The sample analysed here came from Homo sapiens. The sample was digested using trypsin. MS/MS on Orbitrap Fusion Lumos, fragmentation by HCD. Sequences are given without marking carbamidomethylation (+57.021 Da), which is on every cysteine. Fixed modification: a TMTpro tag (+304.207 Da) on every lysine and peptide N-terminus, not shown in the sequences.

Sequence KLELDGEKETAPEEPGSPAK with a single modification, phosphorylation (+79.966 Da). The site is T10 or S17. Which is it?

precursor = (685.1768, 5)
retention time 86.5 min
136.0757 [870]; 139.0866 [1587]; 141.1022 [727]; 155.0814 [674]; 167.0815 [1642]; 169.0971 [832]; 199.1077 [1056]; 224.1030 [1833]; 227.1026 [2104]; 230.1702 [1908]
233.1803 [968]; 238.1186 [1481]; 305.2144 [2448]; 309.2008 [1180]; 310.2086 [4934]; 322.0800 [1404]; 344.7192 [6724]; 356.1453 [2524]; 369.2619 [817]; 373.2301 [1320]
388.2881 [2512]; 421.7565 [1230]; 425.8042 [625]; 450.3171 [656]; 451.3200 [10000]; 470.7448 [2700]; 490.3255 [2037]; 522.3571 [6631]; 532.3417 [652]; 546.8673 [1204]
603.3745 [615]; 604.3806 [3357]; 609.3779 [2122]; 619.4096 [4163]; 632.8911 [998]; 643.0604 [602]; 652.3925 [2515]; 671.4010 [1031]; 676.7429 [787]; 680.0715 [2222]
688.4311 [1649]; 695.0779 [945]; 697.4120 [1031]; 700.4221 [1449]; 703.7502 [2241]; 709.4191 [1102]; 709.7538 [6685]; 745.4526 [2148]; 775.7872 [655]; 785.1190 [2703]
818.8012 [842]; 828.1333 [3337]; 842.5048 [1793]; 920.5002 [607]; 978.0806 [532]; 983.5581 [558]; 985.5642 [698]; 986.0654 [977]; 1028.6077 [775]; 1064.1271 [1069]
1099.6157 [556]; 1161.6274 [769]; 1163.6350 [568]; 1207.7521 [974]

So it is S17: KLELDGEKETAPEEPGS(+79.97)PAK. S17 fits b11^3+ at 709.7538, b13^3+ at 785.1190 and b14^3+ at 828.1333; the alternative, T10, fails to.

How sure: 99%
Assignments: 451.3200: y1; 344.7192: y4-H3PO4^2+; 709.7538: b11^3+; 522.3571: y2; 310.2086: y3^2+; 619.4096: y3; 604.3806: b5^2+; 828.1333: b14^3+; 785.1190: b13^3+; 470.7448: y6^2+; 356.1453: internal PEE; 652.3925: b9^3+; 305.2144: cleaved tag; 745.4526: y5-H3PO4; 609.3779: b8^3+; 227.1026: internal PE; 490.3255: b3^2+; 842.5048: y6-H3PO4; 688.4311: y4-H3PO4; 322.0800: internal PGS(+79.97); 373.2301: y5-H3PO4^2+; 421.7565: y6-H3PO4^2+; 546.8673: b4^2+; 1064.1271: b11^2+; 199.1077: internal PE-CO; 697.4120: b7^2+; 632.8911: b6^2+; 1207.7521: b5; 169.0971: internal AP; 369.2619: b1^2+; 1028.6077: b10^2+; 141.1022: internal AP-CO; 155.0814: internal PG; 425.8042: b2^2+; 978.0806: b9^2+